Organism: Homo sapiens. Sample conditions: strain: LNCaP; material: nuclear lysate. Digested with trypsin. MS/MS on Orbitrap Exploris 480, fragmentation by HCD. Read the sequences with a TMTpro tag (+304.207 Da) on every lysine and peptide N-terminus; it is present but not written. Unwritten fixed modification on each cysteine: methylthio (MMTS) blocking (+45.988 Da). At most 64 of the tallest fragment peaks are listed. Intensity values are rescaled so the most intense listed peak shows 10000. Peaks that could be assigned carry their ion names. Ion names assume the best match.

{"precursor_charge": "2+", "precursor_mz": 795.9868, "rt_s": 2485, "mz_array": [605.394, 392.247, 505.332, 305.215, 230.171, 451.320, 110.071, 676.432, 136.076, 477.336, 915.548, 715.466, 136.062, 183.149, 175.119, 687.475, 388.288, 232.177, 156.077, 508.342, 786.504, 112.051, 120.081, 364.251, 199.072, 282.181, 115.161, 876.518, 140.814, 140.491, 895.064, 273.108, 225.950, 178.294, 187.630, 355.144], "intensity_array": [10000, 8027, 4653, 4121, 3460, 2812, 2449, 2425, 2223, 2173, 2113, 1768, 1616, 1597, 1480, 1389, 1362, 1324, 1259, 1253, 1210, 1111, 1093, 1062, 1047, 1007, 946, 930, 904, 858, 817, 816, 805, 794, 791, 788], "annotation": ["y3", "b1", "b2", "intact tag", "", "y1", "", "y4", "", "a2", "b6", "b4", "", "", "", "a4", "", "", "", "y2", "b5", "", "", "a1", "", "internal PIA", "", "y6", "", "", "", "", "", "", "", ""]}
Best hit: SLPIAEAPGK (99%)
Modified residues: only the fixed ones
Elemental formula: C60[13C]14H125N13[15N]4O20
Mass error: -3.0 ppm
Explained intensity: 62%
Cleavages seen: 8 of 9
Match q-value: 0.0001